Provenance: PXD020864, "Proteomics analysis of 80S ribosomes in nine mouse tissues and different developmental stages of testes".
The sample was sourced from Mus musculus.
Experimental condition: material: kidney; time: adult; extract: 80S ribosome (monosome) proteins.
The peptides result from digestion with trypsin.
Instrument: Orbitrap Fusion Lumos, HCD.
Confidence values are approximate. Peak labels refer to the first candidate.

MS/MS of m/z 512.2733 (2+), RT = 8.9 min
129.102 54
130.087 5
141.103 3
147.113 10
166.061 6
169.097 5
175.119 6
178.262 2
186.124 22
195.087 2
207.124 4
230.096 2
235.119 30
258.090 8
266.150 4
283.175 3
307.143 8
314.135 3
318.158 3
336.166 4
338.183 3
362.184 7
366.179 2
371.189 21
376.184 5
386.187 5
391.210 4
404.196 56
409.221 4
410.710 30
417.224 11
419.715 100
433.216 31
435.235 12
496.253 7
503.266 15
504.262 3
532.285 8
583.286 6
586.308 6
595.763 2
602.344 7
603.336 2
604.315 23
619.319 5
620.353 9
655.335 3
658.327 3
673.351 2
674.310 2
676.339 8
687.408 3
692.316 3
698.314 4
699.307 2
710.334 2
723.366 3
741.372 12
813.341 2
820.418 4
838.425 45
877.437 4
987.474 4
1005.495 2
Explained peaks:
  147.113 y1+ +K
  307.143 y2+ +C[Carbamidomethyl]
  404.196 y3+ +P
  503.266 y4+ +V
  604.315 y5+ +T
  741.372 y6+ +H
  371.189 y6++
  838.425 y7+ +P
  419.715 y7++
  186.124 b2+ +GK
  283.175 b3+ +P
  620.353 b6+ +HTV
  877.437 b8+ +PC[Carbamidomethyl]
  129.102 y1-H2O+
  130.087 y1-NH3+
  386.187 y3-H2O+
  586.308 y5-H2O+
  723.366 y6-H2O+
  362.184 y6-H2O++
  820.418 y7-H2O+
  410.710 y7-H2O++
  169.097 b2-NH3+
  266.150 b3-NH3+
  504.262 b5-NH3+
  602.344 b6-H2O+
  207.124 PH-CO internal
  230.096 PC[Carbamidomethyl]-CO internal
  235.119 PH internal
  258.090 PC[Carbamidomethyl] internal
  318.158 PHT-H2O internal
  336.166 PHT internal
  338.183 HTV internal
  435.235 PHTV internal
  532.285 PHTVP internal
  692.316 PHTVPC[Carbamidomethyl] internal
Sequence: GKPHTVPC[Carbamidomethyl]K
How sure: 99%
Modified residues: carbamidomethylation on C8
Monoisotopic mass: 1022.5331 Da
Share of listed intensity explained: 79%
Termini: one end was not made by the enzyme
Residues whose order the peaks leave open: G1-K2